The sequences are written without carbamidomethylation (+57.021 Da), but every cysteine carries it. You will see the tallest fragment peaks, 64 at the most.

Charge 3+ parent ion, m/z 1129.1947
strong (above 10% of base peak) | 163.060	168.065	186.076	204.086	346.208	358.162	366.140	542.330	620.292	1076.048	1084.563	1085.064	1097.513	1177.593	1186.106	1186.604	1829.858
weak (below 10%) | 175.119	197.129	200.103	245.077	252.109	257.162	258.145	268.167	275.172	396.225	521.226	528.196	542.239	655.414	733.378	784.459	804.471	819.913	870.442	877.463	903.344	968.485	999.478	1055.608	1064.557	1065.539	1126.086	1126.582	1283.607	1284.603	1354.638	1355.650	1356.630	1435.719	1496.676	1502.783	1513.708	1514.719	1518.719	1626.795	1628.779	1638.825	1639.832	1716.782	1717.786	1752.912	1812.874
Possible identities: {"EDIYVLHEN(+1216.42)GTLEIPVAQK at M+1": "90%"}
Modified residues: an N-glycan of composition HexNAc2Hex5 on N9
Molecular formula: C143H230N26O67
Bond coverage: 13 of 18
Neutral mass: 3384.562 Da (M+1 peak)
Order not shown by the fragments: E1-D2, G10-L12, P15-V16, Q18-K19
Ions assigned: 275.172 y2 +QK, 346.208 y3 +A, 542.330 y5 +PV, 655.414 y6 +I, 784.459 y7 +E, 1055.608 y10 +GTL, 245.077 b2 +ED, 358.162 b3 +I, 521.226 b4 +Y, 620.292 b5 +V, 733.378 b6 +L, 870.442 b7 +H, 999.478 b8 +E, 1513.708 b13, 1626.795 b14 +I, 257.162 y2-H2O, 258.145 y2-NH3, 1496.676 b13-NH3, 168.065 ox HexNAc-2H2O, 186.076 ox HexNAc-H2O, 204.086 ox HexNAc, 366.140 ox HexHexNAc, 528.196 ox Hex2HexNAc, 1084.563 Y0(2+), 1186.106 Y1(2+), 197.129 int. PV, 200.103 int. AQ, 268.167 int. PVA, 396.225 int. PVAQ, 1085.064 Y0(2+) iso1, 1186.604 Y1(2+) iso1, 1514.719 b13 iso1

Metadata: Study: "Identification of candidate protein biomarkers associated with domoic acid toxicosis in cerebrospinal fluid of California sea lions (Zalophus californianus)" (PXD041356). The sample material stems from Zalophus californianus. Sample details: material: cerebrospinal fluid; setting: stranded animals in rehabilitation, collected post-mortem. Digestion enzyme: trypsin. The instrument was Orbitrap Fusion Lumos.